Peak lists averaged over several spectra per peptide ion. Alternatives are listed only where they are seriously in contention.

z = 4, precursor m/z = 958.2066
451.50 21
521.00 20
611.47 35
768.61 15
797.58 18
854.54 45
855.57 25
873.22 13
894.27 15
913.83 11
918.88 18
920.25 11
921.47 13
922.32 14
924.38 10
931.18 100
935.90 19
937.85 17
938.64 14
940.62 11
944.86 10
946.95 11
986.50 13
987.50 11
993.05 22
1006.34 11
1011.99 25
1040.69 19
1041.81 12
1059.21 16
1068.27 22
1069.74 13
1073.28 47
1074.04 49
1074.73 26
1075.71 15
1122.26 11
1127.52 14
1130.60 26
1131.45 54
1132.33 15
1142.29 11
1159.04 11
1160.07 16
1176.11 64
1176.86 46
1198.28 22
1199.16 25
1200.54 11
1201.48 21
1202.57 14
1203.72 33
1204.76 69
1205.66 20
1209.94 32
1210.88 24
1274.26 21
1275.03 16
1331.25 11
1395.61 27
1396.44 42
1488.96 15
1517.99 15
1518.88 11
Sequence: (itraq8)-DPTQQTAIDNFMVHELDGTQ(deam)NEWGWC(cam)K(itraq8)
Probability correct: 55%
Runners-up: (itraq8)-DPTQQTAIDNFMVHELDGTQN(deam)EWGWC(cam)K(itraq8), probability 25%; (itraq8)-DPTQQTAIDN(deam)FMVHELDGTQNEWGWC(cam)K(itraq8), probability 10%
Fragment assignments (best match): 451.50 y1, 521.00 y5(2+), 611.47 y2, 797.58 y3, 854.54 y4, 855.57 y4+i, 986.50 y22(3+), 1040.69 y5, 1041.81 y5+i, 1073.28 b16(2+), 1130.60 b17(2+), 1159.04 b18(2+), 1209.94 b19(2+), 1274.26 b20(2+), 1331.25 b21(2+), 1395.61 b22(2+) or y8-NH3, 1488.96 b23(2+)

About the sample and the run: Source species: Arabidopsis thaliana. Frag. method: CID. Fragment masses are of low resolution, good to about 0.5 m/z.